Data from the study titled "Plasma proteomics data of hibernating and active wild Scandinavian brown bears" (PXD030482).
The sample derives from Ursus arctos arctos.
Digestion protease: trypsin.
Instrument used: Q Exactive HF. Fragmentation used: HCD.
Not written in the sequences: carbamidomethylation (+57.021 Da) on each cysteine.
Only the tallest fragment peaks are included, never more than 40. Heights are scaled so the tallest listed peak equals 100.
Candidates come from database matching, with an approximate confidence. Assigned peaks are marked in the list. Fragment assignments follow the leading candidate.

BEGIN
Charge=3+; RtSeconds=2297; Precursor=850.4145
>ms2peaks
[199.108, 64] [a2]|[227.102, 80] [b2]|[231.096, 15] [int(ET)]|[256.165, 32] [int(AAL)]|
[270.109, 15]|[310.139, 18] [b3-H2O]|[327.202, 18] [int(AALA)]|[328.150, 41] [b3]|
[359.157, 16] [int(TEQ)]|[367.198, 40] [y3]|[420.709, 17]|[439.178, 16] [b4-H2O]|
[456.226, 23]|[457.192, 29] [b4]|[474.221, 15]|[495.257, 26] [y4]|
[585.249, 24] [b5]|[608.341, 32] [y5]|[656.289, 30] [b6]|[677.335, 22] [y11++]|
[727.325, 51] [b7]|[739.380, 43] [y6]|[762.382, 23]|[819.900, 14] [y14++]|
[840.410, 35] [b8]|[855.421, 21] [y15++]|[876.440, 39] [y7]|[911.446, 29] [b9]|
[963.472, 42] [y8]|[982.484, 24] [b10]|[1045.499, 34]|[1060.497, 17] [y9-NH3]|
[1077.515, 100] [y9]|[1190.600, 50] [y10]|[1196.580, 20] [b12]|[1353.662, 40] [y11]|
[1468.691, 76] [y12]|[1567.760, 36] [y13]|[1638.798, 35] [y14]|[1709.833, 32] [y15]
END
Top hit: PETEQAALAAVDYINSHMLQGYK (firm, 99%)
PTMs: none | Precursor error: -2.0 ppm | Cleavage: one end was not made by the enzyme